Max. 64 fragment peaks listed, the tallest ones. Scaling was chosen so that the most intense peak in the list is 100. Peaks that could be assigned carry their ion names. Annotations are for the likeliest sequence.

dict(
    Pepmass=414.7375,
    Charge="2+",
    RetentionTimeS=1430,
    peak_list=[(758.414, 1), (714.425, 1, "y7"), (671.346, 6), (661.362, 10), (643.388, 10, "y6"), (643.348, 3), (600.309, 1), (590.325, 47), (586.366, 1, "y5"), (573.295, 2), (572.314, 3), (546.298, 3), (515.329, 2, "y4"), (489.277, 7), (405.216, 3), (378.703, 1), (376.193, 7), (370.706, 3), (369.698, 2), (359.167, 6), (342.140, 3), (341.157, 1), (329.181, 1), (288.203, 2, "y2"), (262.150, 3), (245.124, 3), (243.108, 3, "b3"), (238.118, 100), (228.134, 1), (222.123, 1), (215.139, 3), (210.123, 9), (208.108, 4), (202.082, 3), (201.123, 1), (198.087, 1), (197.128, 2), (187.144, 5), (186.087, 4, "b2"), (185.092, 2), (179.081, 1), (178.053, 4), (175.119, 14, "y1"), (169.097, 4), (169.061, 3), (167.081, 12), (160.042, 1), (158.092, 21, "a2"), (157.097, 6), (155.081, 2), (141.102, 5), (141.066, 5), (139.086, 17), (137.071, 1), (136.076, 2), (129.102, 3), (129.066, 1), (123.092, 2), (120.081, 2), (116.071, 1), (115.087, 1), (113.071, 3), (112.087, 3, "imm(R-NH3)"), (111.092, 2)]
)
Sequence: (cam)-GAGANILR, 0.40

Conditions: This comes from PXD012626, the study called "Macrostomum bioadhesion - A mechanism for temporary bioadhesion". The sample derives from Macrostomum lignano. Proteins were subjected to digestion with trypsin. Setup: Q Exactive, HCD.